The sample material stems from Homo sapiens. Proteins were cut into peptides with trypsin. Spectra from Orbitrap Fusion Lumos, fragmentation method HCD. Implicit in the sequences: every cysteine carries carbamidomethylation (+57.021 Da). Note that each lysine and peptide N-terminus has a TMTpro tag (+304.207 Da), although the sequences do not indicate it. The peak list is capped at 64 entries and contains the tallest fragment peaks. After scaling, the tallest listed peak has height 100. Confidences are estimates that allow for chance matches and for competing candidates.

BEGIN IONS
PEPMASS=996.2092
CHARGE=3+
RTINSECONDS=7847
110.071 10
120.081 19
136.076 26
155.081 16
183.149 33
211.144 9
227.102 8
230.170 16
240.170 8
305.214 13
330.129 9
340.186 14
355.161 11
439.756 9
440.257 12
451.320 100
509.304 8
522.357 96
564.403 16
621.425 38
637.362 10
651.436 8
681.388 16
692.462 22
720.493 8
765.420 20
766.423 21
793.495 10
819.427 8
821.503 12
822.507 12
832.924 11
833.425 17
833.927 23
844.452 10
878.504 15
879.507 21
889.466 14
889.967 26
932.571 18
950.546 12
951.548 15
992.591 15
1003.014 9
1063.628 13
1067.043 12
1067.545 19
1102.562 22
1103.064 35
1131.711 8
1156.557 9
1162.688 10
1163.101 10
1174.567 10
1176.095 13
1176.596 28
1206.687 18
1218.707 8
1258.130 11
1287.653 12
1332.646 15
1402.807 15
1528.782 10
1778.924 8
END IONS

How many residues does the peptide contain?
Peptide length = 21 residues.

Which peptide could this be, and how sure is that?
TFQYQDSLPSLPVPSLEESLK, probability 0.99

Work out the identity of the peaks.
120.081  Imm-F
136.076  Imm-Y
305.214  whole tag
451.320  y1
564.403  y2
651.436  y3
681.388  b3
844.452  b4
950.546  y15^2
1156.557  b7-H2O
1174.567  b7
1206.687  y8
1287.653  b8
1402.807  y10

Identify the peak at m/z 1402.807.
Peak at m/z 1402.807, assigned y10: the last 10 residues (PVPSLEESLK), charge 1+.